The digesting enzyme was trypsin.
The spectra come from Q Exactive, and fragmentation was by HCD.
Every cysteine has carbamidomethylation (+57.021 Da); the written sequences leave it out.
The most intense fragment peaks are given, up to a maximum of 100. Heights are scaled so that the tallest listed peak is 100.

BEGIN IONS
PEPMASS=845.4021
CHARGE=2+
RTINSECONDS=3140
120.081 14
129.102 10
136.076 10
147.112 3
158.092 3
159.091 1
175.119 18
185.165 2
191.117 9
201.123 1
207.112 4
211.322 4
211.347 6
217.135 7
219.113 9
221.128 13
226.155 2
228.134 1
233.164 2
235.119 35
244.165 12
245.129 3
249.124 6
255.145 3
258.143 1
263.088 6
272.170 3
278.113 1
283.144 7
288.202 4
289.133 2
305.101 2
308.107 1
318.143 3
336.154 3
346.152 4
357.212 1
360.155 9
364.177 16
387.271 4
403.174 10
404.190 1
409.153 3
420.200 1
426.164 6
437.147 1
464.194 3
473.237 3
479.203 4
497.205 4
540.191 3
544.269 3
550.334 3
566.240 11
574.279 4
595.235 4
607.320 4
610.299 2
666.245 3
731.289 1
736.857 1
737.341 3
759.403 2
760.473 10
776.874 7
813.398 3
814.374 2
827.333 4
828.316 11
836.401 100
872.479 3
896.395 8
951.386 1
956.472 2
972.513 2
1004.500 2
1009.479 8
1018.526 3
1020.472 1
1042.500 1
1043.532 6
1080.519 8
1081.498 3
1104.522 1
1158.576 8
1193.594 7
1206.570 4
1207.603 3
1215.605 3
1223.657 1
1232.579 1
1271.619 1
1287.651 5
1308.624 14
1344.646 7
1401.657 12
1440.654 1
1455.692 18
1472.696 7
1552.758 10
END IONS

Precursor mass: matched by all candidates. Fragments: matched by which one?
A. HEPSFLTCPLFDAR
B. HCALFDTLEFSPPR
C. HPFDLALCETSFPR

Option: C; peptide: HPFDLALCETSFPR. The b and y ions that match come to 3 for A, 4 for B and 13 for C.

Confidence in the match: high, 90%
Assignments:
F immonium	120.081
y1-NH3	158.092
y1	175.119
int(PF-CO)	217.135
b2	235.119
int(PF)	245.129
y2-NH3	255.145
y2	272.170
int(TSF-H2O)	318.143
int(TSF)	336.154
int(PFD)	360.155
b3-H2O	364.177
int(PFDL)	473.237
b4-H2O	479.203
y5	607.320
b5	610.299
y13++	776.874
p-H2O++	836.401
y7	896.395
y8	1009.479
y9	1080.519
y10	1193.594
y11	1308.624
y12	1455.692
y13	1552.758